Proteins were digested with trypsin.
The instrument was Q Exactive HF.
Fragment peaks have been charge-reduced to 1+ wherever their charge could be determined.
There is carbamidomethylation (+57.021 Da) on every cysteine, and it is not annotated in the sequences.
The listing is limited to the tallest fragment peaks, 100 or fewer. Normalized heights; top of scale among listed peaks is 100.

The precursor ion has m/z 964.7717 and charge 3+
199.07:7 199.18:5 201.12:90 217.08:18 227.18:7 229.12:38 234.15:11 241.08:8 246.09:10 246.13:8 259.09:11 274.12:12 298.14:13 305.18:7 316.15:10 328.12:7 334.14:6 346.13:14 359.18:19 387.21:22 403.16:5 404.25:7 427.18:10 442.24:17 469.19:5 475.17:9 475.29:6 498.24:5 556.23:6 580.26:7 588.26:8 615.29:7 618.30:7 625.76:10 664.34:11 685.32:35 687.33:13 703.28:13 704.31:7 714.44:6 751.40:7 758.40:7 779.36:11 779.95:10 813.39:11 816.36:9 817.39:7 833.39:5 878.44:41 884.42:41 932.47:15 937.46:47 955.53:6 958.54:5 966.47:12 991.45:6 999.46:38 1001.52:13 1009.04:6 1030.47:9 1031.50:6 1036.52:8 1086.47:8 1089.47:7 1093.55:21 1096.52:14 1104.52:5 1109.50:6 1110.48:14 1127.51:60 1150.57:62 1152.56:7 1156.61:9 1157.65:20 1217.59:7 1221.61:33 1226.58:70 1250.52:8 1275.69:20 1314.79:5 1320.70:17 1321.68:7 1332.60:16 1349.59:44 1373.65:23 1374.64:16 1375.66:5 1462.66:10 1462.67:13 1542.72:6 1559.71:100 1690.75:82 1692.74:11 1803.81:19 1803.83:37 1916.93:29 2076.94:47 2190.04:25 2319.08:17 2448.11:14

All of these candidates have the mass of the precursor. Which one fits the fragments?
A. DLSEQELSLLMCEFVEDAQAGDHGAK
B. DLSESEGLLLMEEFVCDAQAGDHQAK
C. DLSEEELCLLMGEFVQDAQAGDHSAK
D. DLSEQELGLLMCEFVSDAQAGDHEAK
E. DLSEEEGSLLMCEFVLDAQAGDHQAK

Candidate C, DLSEEELCLLMGEFVQDAQAGDHSAK.

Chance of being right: 99%
Fragment matches: y3 at 305.18, y4 at 442.24, y7 at 685.32, y8 at 813.39, y9 at 884.42, y10 at 999.46, y11 at 1127.51, y12 at 1226.58, y13 at 1373.65, y13(2+) at 687.33, y15 at 1559.71, y16 at 1690.75, y17 at 1803.83, y18 at 1916.93, y19 at 2076.94, y20 at 2190.04, y21 at 2319.08, y22 at 2448.11, y24(2+) at 1332.60, b2 at 229.12, b3 at 316.15, b6 at 703.28, b7 at 816.36, b9 at 1089.47, y11-H2O at 1109.50, y11-NH3 at 1110.48, y19-NH3(2+) at 1030.47, b3-H2O at 298.14, b4-H2O at 427.18, b5-H2O at 556.23, a2 at 201.12, internal SE-H2O at 199.07, internal LL-CO at 199.18, internal SE at 217.08, internal LL at 227.18, internal EE-H2O at 241.08, internal LC-CO at 246.13, internal EE at 259.09, internal LC at 274.12, internal SEE-H2O at 328.12, internal GEF at 334.14, internal SEE at 346.13, internal LCL at 387.21, internal ELC at 403.16, internal SEEE at 475.17